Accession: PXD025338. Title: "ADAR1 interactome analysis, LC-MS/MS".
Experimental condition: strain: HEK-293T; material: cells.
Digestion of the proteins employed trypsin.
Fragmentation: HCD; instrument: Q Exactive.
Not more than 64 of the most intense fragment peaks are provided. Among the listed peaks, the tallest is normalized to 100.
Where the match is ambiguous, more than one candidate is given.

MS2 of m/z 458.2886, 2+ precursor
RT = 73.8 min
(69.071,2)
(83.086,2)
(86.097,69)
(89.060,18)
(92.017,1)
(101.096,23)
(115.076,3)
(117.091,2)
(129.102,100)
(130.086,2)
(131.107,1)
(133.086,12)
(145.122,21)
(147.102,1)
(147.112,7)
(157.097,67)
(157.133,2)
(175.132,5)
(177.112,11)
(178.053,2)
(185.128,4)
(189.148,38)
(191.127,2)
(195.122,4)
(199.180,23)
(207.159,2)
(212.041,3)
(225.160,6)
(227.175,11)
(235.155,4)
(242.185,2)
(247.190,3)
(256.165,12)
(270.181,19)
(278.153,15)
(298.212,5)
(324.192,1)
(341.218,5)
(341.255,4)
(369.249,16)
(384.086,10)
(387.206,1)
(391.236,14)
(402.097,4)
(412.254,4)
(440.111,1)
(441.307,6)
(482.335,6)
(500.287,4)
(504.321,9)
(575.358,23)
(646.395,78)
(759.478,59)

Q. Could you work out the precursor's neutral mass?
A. 914.563 Da, i.e. (m/z − 1.00728) × 2.

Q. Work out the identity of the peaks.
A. a1 (129.102), y6 (646.395), imm L/I (86.097), b1 (157.097), y7 (759.478), int(II-28) (199.180), y5 (575.358), b2 (270.181), int(LAAI) (369.249), y2 (278.153), y3 (391.236), int(LAA) (256.165), int(II) (227.175), y4 (504.321), y1 (147.112), b3 (341.218), int(AII) (298.212), int(LA) (185.128), b4 (412.254), a2 (242.185), y1-17 (130.086), int(LA-28) (157.133)

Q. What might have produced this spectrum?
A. [Carbamyl]-ILAAIIMK 85%